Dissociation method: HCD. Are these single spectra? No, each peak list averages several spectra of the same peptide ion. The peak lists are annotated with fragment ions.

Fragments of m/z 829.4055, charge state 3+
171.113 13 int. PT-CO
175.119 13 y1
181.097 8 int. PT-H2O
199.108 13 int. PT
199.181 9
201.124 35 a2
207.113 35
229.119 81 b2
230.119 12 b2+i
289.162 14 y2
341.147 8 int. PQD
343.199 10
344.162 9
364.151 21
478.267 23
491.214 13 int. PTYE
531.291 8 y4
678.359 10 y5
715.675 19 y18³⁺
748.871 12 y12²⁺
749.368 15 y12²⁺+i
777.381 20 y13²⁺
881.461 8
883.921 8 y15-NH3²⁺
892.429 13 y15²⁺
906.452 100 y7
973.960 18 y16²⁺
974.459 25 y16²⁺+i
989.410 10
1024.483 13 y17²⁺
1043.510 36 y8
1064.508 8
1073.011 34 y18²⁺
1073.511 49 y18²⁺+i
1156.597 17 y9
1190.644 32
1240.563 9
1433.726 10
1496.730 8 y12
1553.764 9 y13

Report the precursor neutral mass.
2485.195 Da, calculated as (m/z − 1.00728) × 3.

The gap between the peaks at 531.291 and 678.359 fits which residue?
Difference 147.068, in line with phenylalanine (F) (residue mass 147.068).

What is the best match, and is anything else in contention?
{"VEIPTYETGPQDIHPMFLENR": "secure, 99%"}